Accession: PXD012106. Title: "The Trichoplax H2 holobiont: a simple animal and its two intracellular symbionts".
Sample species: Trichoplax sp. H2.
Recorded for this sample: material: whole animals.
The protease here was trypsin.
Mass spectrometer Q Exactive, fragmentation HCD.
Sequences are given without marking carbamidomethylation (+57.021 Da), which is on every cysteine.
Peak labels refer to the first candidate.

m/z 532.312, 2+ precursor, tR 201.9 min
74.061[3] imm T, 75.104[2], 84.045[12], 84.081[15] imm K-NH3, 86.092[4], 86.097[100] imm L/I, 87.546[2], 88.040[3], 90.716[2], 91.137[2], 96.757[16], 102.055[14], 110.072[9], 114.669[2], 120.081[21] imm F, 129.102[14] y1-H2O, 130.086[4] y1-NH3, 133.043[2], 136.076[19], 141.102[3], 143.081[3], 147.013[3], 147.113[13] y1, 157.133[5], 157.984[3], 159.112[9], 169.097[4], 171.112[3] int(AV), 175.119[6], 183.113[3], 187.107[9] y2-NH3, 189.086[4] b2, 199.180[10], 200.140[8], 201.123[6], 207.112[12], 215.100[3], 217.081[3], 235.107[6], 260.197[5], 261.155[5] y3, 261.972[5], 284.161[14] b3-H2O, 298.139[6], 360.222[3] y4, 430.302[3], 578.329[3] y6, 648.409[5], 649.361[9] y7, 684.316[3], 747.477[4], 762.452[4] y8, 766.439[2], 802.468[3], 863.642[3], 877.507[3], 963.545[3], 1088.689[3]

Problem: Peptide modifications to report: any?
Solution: No, nothing to report.

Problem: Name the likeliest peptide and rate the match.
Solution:
- STIIAFAVGGK, almost certain, 99%
Probably co-isolated: VSEVAFGIIK (2+, m/z 531.81): 260.20 y2 | 430.30 y4 | 648.41 y6 | 747.48 y7 | 963.55 y9